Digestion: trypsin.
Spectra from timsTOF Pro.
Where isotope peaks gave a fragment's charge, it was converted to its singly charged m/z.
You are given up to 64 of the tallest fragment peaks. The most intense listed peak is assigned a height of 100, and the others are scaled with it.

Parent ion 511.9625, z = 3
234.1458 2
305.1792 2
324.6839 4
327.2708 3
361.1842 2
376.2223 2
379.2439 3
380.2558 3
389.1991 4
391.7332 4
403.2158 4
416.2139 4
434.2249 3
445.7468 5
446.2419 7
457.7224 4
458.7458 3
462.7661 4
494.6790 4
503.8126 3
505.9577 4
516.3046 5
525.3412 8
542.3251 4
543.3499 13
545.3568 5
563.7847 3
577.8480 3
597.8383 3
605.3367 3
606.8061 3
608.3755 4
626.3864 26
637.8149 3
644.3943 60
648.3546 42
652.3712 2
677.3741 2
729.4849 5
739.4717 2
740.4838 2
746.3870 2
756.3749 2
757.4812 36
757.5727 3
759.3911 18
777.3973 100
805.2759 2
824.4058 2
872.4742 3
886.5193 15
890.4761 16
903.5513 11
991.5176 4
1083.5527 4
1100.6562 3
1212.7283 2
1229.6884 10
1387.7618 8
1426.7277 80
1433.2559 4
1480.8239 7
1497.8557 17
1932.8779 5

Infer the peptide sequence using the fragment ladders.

The precursor sits at m/z 511.9625 with charge 3+, so the neutral mass is 1532.866 Da.

y ions in order from the C-terminus, measured from water plus a proton (19.018):
y2 234.1458: +215.1280 = a gap that fits K + S (order open)
y3 305.1792: +71.0334 = A
y4 434.2249: +129.0457 = E
y? 648.3546: +214.1297 = a gap that fits L/I + T (order open)
y? 777.3973: +129.0427 = E
y? 890.4761: +113.0788 = L/I
y? 991.5176: +101.0415 = T
Last y ion to whole peptide (MH+): 542.36 = a stretch of undetermined residues

b-ion ladder, read starting at the N-terminus, from a single proton (1.007):
b? 543.3499: +542.3426 = a stretch of undetermined residues
b? 644.3943: +101.0444 = T
b? 757.4812: +113.0869 = L/I
b? 886.5193: +129.0381 = E
b? 1100.6562: +214.1369 = a gap that fits L/I + T (order open)
b? 1229.6884: +129.0322 = E
b? 1387.7618: +158.0734 = a gap that fits A + S, or G + T (order open)
Final b -> MH+ less water: 128.10 = K

Across the two ladders, b 1387.7618 to the complement of y 234.1458: 87.03 = S

Together the steps give <542.3426>TLE<214.1369>EASK, with each open stretch written as its mass. L is written for L/I.

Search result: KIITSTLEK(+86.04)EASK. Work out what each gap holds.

542.3426 Da is KIITS, whose residues add up to 542.343.
214.1369 Da is K(+86.04), whose residues add up to 214.132.
The whole peptide comes to 1532.866 Da, against 1532.866 measured.

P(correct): 0.90
Marked peaks:
ion	m/z
y2	234.1458
y3	305.1792
y4	434.2249
y5	648.3546
y5(2+)	324.6839
y6	777.3973
y6(2+)	389.1991
y7	890.4761
y7(2+)	445.7468
y8	991.5176
b5	543.3499
b6	644.3943
b7	757.4812
b7(2+)	379.2439
b8	886.5193
b9	1100.6562
b10	1229.6884
b12	1387.7618
y4-H2O	416.2139
y6-H2O	759.3911
y7-H2O	872.4742
b5-H2O	525.3412
b6-H2O	626.3864
b7-H2O	739.4717
b9-NH3(2+)	542.3251
a3	327.2708
a7	729.4849
precursor-H2O(3+)	505.9577
int. ITST	403.2158